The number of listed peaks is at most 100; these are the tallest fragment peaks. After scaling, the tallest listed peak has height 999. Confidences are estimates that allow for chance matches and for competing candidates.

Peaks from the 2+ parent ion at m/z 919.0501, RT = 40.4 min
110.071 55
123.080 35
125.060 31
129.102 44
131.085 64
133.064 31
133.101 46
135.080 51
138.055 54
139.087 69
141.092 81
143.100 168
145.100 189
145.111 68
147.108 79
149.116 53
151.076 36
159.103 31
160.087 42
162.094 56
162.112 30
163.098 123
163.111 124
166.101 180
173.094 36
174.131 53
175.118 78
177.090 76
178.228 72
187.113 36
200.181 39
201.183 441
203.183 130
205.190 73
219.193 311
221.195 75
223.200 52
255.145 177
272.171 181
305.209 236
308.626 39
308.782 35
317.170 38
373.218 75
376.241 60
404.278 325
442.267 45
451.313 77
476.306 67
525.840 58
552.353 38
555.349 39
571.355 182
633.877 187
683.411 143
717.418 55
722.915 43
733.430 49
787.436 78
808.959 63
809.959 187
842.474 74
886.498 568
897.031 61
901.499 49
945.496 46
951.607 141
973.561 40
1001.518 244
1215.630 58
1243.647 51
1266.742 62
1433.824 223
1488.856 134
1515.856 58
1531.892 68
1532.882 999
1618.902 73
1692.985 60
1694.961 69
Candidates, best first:
1) (itraq8)-VK(itraq8)DVSEVVTPR, confident
Mods: an iTRAQ 8-plex tag on the N-terminus and an iTRAQ 8-plex tag on K2 | Elemental formula: C67[13C]14H141N21[15N]2O24 | Intensity explained: 34% | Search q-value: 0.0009
Interpreted peaks:
175.118: y1
255.145: y2-NH3
272.171: y2
305.209: whole tag
373.218: y3
404.278: b1
571.355: y5
633.877: b6 2+
683.411: b7 2+
717.418: y10 2+
787.436: y7
886.498: y8
951.607: b3
1001.518: y9
1266.742: b6
1433.824: y10

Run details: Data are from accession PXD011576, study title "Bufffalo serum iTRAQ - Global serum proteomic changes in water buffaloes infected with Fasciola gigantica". This sample is of Bos taurus origin. Experimental condition: material: serum; extract: abundant protein depletion (ProteoMiner), tryptic peptides. The proteins were cleaved with trypsin. Precursors were fragmented using HCD; instrument: LTQ Orbitrap.